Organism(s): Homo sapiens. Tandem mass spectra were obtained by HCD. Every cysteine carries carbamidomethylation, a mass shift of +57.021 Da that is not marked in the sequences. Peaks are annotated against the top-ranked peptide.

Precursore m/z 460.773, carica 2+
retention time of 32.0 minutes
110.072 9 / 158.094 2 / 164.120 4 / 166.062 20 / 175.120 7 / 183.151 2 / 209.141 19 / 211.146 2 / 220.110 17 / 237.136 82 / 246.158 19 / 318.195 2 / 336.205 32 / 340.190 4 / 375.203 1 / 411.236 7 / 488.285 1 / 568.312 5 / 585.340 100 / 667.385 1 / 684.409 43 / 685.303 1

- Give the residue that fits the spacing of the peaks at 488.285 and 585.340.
  The spacing of 97.055 matches proline (P), whose residue mass is 97.053.

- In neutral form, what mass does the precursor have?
  (m/z − 1.00728) × 2 = 919.531 Da.

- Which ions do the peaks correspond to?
  175.120: y1 +R
246.158: y2 +A
375.203: y3 +E
488.285: y4 +L
585.340: y5 +P
684.409: y6 +V
411.236: y7²⁺ +H
237.136: b2 +VH
336.205: b3 +V
158.094: y1-NH3
568.312: y5-NH3
667.385: y6-NH3
318.195: b3-H2O
209.141: a2
183.151: int PL-CO
211.146: int PL
340.190: int PLE
110.072: Imm-H

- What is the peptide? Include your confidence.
  VHVPLEAR
Probability: 99%

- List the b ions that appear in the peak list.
  b2 and b3.

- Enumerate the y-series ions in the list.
  y1, y2, y3, y4, y5, y6 and y7.